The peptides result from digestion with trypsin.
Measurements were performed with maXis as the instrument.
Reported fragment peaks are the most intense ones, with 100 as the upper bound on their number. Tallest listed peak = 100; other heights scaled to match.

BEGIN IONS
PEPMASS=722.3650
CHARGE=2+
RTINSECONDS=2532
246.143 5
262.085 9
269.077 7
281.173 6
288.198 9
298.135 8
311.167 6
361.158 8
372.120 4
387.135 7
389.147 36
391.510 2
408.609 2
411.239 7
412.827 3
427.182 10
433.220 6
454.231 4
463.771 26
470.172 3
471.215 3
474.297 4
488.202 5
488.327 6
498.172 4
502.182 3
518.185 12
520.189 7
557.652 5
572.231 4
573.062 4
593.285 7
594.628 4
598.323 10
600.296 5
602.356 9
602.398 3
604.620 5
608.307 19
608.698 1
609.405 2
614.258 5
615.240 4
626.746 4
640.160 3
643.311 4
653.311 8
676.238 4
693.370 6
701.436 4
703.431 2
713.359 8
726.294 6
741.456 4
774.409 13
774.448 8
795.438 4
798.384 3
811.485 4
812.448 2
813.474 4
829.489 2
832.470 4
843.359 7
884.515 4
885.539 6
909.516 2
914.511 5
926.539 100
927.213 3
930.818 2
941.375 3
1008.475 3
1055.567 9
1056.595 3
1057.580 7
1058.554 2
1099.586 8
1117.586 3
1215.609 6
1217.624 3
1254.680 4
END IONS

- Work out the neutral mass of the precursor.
  Subtract 1.00728 from the m/z and multiply the result by 2: 1442.715 Da.

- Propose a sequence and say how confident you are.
  1. DIC[Carbamidomethyl]EPQVNSLLR [0.99]

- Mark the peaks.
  [(288.20, "y2"), (361.16, "a3"), (389.15, "b3"), (463.77, "y8^2"), (488.33, "y4"), (518.19, "b4"), (602.36, "y5"), (608.31, "y10^2"), (615.24, "b5"), (701.44, "y6"), (713.36, "precursor-18^2"), (811.49, "y7-18"), (812.45, "y7-17"), (829.49, "y7"), (909.52, "y8-17"), (926.54, "y8"), (1055.57, "y9"), (1215.61, "y10")]

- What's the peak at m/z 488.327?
  What appears at m/z 488.327 is y4, namely the last 4 residues (SLLR), charge 1+.

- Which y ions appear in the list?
  y2, y4, y5, y6, y7, y8, y9 and y10.

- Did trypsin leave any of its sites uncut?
  None present.